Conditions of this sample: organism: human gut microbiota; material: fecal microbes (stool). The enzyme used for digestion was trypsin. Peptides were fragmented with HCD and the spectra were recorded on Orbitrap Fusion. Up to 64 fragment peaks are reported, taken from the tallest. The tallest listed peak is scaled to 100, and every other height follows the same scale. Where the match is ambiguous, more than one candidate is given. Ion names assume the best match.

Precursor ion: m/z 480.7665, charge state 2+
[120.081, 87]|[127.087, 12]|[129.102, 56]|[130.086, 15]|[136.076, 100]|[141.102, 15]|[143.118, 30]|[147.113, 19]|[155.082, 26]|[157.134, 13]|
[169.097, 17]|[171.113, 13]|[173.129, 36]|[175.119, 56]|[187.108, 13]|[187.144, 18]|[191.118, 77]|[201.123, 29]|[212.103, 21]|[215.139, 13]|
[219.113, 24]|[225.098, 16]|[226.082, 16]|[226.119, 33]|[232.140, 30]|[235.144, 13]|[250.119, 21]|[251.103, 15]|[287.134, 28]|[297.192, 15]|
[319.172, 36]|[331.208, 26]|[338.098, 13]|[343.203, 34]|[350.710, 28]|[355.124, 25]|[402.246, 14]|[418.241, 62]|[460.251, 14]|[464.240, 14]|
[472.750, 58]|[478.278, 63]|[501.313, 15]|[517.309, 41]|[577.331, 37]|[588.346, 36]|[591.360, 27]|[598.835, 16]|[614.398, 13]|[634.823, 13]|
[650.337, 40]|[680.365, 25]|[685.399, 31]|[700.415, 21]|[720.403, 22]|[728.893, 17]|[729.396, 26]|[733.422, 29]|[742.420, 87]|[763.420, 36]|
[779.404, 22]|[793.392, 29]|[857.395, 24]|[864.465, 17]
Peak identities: y1 (175.12); y3 (319.17); y4 (418.24); y5 (517.31); y6 (588.35); y7 (685.40); y7++ (343.20); y8 (742.42); b2 (219.11); a2 (191.12); internal GPA (226.12); imm. F (120.08)
Suggested sequence: AFGPAVVGSR, probability 99%
Elemental formula: C43H69N13O12 | Error: -0.4 ppm | Intensity explained: 32% | Bond coverage: 7 of 9 | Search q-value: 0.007